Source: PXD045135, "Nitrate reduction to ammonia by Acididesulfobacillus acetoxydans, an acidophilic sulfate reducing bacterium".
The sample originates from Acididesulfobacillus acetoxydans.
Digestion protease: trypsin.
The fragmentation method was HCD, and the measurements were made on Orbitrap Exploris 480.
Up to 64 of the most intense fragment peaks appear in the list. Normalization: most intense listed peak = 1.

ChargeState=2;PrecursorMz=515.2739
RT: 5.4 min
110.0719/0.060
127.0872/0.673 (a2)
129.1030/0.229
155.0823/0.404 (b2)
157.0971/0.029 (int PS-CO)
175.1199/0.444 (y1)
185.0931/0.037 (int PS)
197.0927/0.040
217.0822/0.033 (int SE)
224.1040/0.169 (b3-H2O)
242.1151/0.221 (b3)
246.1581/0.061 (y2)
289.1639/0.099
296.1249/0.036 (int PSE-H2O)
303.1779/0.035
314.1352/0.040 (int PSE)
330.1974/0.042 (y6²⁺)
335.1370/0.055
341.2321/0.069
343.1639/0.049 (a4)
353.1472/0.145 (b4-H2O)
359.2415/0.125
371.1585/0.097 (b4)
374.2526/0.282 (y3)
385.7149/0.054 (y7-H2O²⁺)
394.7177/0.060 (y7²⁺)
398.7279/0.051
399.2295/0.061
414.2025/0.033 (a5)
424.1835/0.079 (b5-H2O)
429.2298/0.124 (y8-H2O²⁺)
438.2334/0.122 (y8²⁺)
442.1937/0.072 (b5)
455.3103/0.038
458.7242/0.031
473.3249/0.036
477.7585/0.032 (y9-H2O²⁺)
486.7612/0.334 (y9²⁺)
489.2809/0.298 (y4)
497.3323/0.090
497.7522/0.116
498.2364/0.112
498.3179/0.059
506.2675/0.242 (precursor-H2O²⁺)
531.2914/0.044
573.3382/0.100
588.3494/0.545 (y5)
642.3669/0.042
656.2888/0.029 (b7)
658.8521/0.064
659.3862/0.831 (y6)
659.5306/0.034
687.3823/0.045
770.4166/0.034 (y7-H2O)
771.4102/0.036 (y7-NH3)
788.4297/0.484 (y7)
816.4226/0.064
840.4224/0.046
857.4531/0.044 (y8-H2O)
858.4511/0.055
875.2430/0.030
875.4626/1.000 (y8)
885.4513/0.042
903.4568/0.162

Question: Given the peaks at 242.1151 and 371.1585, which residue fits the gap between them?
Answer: A difference of 129.0434 is observed; it matches glutamate (E), residue mass 129.0426.

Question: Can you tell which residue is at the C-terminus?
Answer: Arginine, R.

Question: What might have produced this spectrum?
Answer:
#1 GPSEAVDKAR: 0.99

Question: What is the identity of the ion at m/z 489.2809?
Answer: m/z 489.2809 = y4; the last 4 residues (DKAR), charge 1+.

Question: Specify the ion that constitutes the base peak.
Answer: The identity of the m/z 875.4626 peak is y8: the last 8 residues (SEAVDKAR), charge 1+.